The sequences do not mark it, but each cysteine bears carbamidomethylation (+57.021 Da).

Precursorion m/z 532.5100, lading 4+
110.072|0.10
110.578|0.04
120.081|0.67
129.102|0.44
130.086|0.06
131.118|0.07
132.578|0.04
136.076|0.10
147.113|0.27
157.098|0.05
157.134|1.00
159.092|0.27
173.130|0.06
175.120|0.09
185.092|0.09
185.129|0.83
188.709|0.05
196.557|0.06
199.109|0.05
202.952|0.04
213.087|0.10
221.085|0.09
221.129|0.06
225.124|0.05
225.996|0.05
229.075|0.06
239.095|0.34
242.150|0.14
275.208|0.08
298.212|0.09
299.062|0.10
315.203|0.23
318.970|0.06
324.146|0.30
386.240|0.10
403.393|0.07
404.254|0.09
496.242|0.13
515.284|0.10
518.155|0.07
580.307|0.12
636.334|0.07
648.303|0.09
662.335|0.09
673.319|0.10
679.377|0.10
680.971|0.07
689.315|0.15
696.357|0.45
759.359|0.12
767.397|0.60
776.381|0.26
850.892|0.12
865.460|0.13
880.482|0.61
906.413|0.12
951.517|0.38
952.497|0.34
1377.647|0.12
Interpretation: LALQ(+0.98)WHPDNFQNEEEKK
Confidence: 85%
Lower-ranked matches: LALQWHPDNFQNEEEKK selected as M+1, 10%
Deamidation and a 13C precursor both add about 1 Da.
Mods: deamidation on Q4; Monoisotopic mass: 2126.0069 Da; Matched intensity: 53%; Bond coverage: 9 of 16; Source protein: DnaJ homolog subfamily C member 3 (DNAJC3, Q13217); Residues whose order the peaks leave open: L1-A2, W5-H6, P7-Q11
Peak labels under the best match:
- a2, 157.134
- b2, 185.129
- Imm-F, 120.081
- y1-H2O, 129.102
- int WH, 324.146
- Imm-W, 159.092
- y1, 147.113
- y6, 776.381
- y11^2, 689.315
- y14-H2O^2, 906.413
- y11, 1377.647
- y6-NH3, 759.359
- y13^2, 850.892
- int PD, 213.087
- y3-H2O, 386.240
- y4-H2O, 515.284
- Imm-H, 110.072
- b3, 298.212
- y15^3, 648.303
- y5, 662.335
- int PD-CO, 185.092
- y3, 404.254
- y2, 275.208
- y1-NH3, 130.086

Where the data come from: In terms of species, the sample is from Homo sapiens. Protease for the digest: trypsin. The experiment used HCD for fragmentation.